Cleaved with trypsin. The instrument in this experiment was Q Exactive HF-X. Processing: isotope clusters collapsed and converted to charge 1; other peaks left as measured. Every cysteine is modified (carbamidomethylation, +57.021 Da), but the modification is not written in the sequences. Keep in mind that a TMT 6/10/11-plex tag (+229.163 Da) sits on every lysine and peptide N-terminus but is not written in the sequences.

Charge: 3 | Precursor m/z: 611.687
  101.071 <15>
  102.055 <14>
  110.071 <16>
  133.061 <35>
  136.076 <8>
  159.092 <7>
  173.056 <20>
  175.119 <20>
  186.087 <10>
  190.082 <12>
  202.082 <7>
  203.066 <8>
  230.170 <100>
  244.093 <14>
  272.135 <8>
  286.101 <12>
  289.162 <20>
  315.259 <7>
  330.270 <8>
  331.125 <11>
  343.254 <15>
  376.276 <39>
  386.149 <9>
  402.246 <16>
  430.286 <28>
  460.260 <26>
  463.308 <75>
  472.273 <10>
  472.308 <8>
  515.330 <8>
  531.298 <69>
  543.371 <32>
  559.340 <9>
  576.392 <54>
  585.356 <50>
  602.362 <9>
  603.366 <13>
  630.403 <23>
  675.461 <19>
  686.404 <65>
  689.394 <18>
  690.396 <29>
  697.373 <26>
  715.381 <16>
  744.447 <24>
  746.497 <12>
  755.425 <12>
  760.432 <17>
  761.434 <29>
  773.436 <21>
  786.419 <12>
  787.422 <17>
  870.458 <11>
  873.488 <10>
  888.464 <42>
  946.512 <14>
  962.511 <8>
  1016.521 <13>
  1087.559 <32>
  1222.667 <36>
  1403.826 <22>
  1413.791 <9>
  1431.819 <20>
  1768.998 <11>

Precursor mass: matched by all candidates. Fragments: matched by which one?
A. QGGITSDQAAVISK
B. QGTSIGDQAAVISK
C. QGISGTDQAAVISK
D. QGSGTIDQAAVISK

Candidate A: QGGITSDQAAVISK. Matched b and y ions stand at 12 for A, 9 for B, 9 for C and 9 for D.

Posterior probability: 0.99
Peaks accounted for: 230.170 [intact tag], 463.308 [y2], 686.404 [b5], 576.392 [y3], 585.356 [b4], 888.464 [b7], 376.276 [y1], 1087.559 [b9], 773.436 [b6], 675.461 [y4], 101.071 [Imm-Q], 1016.521 [b8], 746.497 [y5], 755.425 [b6-H2O], 870.458 [b7-H2O], 331.125 [int SDQ], 472.273 [b3]